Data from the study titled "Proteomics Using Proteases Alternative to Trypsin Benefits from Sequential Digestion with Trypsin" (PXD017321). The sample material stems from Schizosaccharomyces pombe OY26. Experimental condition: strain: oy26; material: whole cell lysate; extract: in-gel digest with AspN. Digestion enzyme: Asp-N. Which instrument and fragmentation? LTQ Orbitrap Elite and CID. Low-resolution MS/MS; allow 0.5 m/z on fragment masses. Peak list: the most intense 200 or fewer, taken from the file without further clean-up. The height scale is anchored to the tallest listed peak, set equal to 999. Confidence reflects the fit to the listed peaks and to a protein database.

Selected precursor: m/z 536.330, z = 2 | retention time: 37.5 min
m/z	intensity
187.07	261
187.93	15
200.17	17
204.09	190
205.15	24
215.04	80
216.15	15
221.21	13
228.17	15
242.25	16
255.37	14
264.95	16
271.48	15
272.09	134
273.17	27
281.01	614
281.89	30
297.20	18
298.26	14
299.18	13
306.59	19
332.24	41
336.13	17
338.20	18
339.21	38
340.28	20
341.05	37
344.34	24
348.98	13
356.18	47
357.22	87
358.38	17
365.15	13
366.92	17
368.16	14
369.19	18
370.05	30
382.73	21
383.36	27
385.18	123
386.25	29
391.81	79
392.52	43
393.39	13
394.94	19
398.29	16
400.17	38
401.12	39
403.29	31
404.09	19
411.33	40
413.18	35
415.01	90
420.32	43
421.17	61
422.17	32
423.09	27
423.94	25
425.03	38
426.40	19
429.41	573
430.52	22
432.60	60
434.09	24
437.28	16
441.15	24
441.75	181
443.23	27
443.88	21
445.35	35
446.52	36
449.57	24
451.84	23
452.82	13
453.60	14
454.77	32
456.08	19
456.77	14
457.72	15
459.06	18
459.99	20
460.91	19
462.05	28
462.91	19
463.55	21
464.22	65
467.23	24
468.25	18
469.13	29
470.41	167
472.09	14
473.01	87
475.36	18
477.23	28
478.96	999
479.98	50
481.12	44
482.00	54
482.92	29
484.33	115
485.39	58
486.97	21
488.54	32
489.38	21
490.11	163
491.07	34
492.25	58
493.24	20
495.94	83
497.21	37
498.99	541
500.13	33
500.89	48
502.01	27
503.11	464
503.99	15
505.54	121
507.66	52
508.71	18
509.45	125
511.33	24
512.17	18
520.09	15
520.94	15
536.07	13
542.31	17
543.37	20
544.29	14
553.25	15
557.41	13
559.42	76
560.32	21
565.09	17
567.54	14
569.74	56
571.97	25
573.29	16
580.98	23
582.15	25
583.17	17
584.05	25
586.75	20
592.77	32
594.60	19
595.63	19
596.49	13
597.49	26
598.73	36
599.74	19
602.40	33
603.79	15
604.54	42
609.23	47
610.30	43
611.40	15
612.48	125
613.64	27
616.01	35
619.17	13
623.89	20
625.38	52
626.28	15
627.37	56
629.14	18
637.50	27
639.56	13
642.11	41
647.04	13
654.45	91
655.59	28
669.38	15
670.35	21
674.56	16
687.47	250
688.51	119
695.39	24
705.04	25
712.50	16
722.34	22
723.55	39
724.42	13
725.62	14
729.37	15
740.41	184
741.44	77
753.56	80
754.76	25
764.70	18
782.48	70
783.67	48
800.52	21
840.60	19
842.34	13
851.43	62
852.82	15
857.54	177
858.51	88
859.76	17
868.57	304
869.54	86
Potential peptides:
1. DVGIKNLKKG (high, 99%)
Intensity explained: 40% | Bonds covered: 9 of 9 | Protein: Probable glutamate--tRNA ligase, cytoplasmic (gus1, O13775) | Measured neutral mass: 1070.645 Da | Residues whose order the peaks leave open: none
Marked peaks: 204.09 [y2], 332.24 [y3], 445.35 [y4], 559.42 [y5], 687.47 [y6], 800.52 [y7], 857.54 [y8], 429.41 [y8^2+], 478.96 [y9^2+], 215.04 [b2], 272.09 [b3], 385.18 [b4], 627.37 [b6], 740.41 [b7], 868.57 [b8], 498.99 [b9^2+], 357.22 [a4], 187.07 [a2 or y2-NH3], 386.25 [b4 isotope], 560.32 [y5 isotope], 688.51 [y6 isotope], 741.44 [b7 isotope], 858.51 [y8 isotope], 869.54 [b8 isotope]